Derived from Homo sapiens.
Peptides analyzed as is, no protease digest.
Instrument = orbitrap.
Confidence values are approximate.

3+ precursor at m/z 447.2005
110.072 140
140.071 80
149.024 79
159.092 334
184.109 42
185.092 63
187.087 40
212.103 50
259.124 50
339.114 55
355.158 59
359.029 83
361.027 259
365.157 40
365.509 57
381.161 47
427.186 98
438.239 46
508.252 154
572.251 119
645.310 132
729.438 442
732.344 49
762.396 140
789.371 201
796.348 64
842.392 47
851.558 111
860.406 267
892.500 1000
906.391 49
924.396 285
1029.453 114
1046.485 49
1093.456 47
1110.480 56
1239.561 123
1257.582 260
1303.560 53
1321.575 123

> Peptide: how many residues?
11 residues.

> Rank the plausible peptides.
QTWAGSHSM[Oxidation]RY
Confidence in the match: confident
Other possibilities: -

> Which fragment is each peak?
imm W (159.092) | y8 (924.396) | y8-CH4SO (860.406) | y7-CH4SO (789.371) | y4-CH4SO (508.252) | imm H (110.072) | y5-CH4SO (645.310) | y4 (572.251) | y7^2 (427.186) | y6 (796.348) | y5^2 (355.158) | y9 (1110.480) | b2-H2O (212.103) | y9-CH4SO (1046.485) | y8-H2O (906.391) | y6-CH4SO (732.344) | y9-NH3 (1093.456)

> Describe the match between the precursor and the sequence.
That is an error of +1.6 ppm, since the calculated m/z is 447.1998.

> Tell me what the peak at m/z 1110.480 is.
Ion: y9. m/z: 1110.480. Corresponds to the last 9 residues (WAGSHSMRY), charge 1+.

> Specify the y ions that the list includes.
y4, y5, y6, y7, y8 and y9.